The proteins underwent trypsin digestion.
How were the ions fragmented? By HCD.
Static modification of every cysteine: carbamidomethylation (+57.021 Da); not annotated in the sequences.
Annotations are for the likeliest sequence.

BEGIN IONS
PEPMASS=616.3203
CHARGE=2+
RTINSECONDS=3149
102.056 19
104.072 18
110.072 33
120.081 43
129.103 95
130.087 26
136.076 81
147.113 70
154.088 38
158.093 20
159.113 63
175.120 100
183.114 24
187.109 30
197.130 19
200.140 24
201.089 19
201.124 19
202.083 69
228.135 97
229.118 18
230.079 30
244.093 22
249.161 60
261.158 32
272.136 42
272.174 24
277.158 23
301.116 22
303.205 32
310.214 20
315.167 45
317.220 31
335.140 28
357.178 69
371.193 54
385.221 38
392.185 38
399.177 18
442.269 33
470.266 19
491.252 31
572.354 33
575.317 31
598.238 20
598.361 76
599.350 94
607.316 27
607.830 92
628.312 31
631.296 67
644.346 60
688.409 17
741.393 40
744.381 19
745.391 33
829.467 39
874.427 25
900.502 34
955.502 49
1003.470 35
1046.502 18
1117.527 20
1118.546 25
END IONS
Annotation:
| m/z | ion |
|---|---|
| 102.056 | imm(E) |
| 110.072 | imm(H) |
| 129.103 | y1-18 |
| 130.087 | y1-17 |
| 136.076 | imm(Y) |
| 147.113 | y1 |
| 249.161 | a2 |
| 261.158 | y2 |
| 277.158 | b2 |
| 371.193 | y6^2+ |
| 392.185 | b3 |
| 491.252 | b4 |
| 607.316 | p-18^2+ |
| 628.312 | y5 |
| 741.393 | b6 |
| 955.502 | y8 |
| 1118.546 | y9 |
Putative IDs:
#1 LYDVIHTENK	very strong, 99%
Modified residues: none; Elemental formula: C55H86N14O18; Precursor error: +1.3 ppm; Bond coverage: 8 of 9; Measured neutral mass: 1230.626 Da; Residues the ladder does not order: T7-E8